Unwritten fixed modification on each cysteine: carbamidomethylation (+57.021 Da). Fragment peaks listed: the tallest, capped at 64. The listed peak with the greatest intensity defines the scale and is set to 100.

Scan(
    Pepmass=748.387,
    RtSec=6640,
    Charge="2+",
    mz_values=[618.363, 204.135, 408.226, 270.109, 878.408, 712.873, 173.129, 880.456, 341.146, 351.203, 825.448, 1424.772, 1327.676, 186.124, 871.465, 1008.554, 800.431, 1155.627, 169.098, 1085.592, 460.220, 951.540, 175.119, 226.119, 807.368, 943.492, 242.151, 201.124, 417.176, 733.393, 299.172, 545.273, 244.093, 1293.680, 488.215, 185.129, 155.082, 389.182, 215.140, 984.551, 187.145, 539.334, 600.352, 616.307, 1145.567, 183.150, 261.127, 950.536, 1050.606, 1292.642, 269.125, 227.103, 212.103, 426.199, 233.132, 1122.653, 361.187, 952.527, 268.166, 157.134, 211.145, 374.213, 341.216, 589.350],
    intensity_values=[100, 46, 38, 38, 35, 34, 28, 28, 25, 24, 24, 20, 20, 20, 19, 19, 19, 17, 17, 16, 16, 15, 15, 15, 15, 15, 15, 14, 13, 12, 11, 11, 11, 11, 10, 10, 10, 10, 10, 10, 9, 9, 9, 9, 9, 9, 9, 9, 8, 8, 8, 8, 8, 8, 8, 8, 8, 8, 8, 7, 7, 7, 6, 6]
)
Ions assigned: y6 618.363, y2 204.135, y4 408.226, int(PGD) 270.109, b8 878.408, y13++ 712.873, y8 880.456, b4 341.146, y3 351.203, y12 1327.676, y2-H2O 186.124, y9 1008.554, y10 1155.627, b2 169.098, a5 460.220, b3 226.119, int(PGDF) 417.176, y7 733.393, int(PGDFK) 545.273, b5 488.215, int(PG) 155.082, b6 616.307, b11 1145.567, int(PL-CO) 183.150, b12 1292.642, int(PLG) 268.166, int(PL) 211.145
Ranked matches:
- APGDFKFDPLGFGK: confident, 99%
Molecular formula: C72H102N16O19
Share of listed intensity explained: 58%
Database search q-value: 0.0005
Precursor neutral mass: 1494.759 Da
Order not fixed by the main ion series: P9-L10, G13-K14

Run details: Peptides were produced with trypsin as the protease. What were the spectra measured on? Q Exactive.